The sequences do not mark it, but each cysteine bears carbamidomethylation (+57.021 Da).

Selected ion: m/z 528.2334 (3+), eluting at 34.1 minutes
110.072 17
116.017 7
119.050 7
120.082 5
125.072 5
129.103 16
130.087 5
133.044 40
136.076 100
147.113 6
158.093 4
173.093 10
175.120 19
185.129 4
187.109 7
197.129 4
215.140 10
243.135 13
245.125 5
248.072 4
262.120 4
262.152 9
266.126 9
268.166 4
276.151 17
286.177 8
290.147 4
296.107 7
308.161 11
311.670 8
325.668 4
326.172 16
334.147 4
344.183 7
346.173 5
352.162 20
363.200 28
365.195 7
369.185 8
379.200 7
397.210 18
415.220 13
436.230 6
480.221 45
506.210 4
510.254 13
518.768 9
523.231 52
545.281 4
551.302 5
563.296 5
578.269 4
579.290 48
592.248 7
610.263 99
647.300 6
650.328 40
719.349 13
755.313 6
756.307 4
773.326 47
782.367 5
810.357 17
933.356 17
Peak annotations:
y1+: 175.120
y2+: 262.152
y3+: 363.200
y4+: 523.231
y4++: 262.120
y5+: 610.263
y6+: 773.326
y7+: 933.356
b3+: 352.162
b4+: 480.221
b5+: 579.290
b5++: 290.147
b6+: 650.328
b6++: 325.668
b7+: 810.357
y1-NH3+: 158.093
y2-NH3+: 245.125
y3-NH3+: 346.173
y5-H2O+: 592.248
y6-H2O+: 755.313
y6-NH3+: 756.307
a2+: 187.109
a7+: 782.367
int(SC): 248.072
int(HQ): 266.126
int(VHQ): 365.195
int(HQVA): 436.230
imm(H): 110.072
imm(C(cam)): 133.044
imm(Y): 136.076
Call: DVHQVACYSCTSR (high, 99%)
Mods: only the fixed ones | Share of listed intensity explained: 70% | Cleavages seen: 10 of 12 | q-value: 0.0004 | Protein: Kelch-like protein 22 (Klhl22, Q99JN2) | Species: Mus musculus | Neutral mass: 1581.678 Da

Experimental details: Species listed for the study: Homo sapiens and Mus musculus. The sample: material: cortex; genotype: wild type; treatment: immunoprecipitation with anti-CUL3; time: adult; extract: immunoprecipitate. Proteolysis: trypsin. Mass spectrometer: Q Exactive. Fragmentation method: HCD.